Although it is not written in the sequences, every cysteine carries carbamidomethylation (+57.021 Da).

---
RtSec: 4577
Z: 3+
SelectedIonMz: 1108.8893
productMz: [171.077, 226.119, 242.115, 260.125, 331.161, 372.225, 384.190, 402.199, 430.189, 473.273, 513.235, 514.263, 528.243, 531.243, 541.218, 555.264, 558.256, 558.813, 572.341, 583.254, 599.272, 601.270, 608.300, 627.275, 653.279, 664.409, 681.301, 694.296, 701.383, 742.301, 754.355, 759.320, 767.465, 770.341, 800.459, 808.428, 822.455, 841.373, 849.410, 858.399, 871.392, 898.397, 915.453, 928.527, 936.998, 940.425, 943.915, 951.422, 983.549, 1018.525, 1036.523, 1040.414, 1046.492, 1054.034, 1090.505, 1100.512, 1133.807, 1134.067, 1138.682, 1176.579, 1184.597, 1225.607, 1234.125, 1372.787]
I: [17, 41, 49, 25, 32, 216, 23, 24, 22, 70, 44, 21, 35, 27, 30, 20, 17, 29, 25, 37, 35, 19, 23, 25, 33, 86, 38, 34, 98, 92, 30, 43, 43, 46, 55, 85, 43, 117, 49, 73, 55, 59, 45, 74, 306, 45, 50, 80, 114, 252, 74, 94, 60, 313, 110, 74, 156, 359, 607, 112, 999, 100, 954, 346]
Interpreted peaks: 372.225: y3 +PQK | 473.273: y4 +T | 572.341: y5 +V | 701.383: y6 +E | 800.459: y7 +V | 1138.682: y10 +PLK | 1372.787: y12 +PH | 936.998: y17++ | 1018.525: y18++ +Y | 1134.067: y20++ +CA | 1184.597: y21++ +T | 1234.125: y22++ +V | 260.125: b3 +TSA | 331.161: b4 +A | 402.199: b5 +A | 531.243: b6 +E | 759.320: b8 +NN | 858.399: b9 +V | 1225.607: y22-NH3++ | 171.077: b2-H2O | 242.115: b3-H2O | 384.190: b5-H2O | 513.235: b6-H2O | 627.275: b7-H2O | 742.301: b8-NH3 | 841.373: b9-NH3 | 940.425: b10-NH3 | 226.119: PQ internal
Suggested sequence: TSAAAENNVVTCAYGQNSNPHPLKVEVTPQK
Est. probability: 0.99
Other possibilities: n/a
Mods: only the fixed ones; Calculated mass: 3323.6205 Da; Error: +7.7 ppm; Bond coverage: 17 of 30; Species: Toxoplasma gondii; Order not fixed by the main ion series: T1-A3, C12-A13, G15-N19, P20-H21, P22-K24, P29-K31

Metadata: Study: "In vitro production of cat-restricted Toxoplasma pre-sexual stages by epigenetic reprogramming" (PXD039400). The study covers Homo sapiens and Toxoplasma gondii RH. The sample: strain: RH AP2XII-1 mAID / AP2XI-2 mAID; material: infected human foreskin fibroblast cells; genotype: AP2XII-1 and AP2XI-2 conditional double knockdown (auxin-inducible degron); treatment: indole-3-acetic acid (AP2 depletion); time: 48 h; medium: DMEM with 10% fetal bovine serum. For digestion, trypsin was used. Instrument for these spectra: Q Exactive HF.